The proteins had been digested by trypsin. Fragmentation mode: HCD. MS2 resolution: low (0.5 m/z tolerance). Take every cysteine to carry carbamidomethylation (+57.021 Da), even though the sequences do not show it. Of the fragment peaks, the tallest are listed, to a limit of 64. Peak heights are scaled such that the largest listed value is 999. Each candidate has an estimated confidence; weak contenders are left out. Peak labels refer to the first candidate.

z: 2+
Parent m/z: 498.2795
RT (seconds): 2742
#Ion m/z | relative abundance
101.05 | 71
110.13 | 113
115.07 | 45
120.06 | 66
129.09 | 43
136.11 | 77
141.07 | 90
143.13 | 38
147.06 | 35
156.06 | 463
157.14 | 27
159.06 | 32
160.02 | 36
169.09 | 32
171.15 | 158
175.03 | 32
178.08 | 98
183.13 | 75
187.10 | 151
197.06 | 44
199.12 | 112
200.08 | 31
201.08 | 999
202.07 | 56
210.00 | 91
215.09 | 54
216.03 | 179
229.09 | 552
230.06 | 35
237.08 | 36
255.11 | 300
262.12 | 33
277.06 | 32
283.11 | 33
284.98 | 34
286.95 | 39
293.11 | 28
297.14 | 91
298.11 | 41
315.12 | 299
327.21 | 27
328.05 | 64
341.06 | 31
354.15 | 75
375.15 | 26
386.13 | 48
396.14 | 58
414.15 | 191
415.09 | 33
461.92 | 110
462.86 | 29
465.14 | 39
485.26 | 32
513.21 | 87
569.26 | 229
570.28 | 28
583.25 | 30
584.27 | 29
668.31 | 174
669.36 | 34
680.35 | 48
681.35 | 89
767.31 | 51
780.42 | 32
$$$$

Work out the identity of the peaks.
156.06 → y1
255.11 → y2
354.15 → y3
569.26 → y5
668.31 → y6
767.31 → y7
229.09 → b2
237.08 → y2-H2O
201.08 → a2
110.13 → imm(H)
570.28 → y5 iso1
669.36 → y6 iso1

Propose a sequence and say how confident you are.
DLVVSQVVH
Estimated probability: 0.99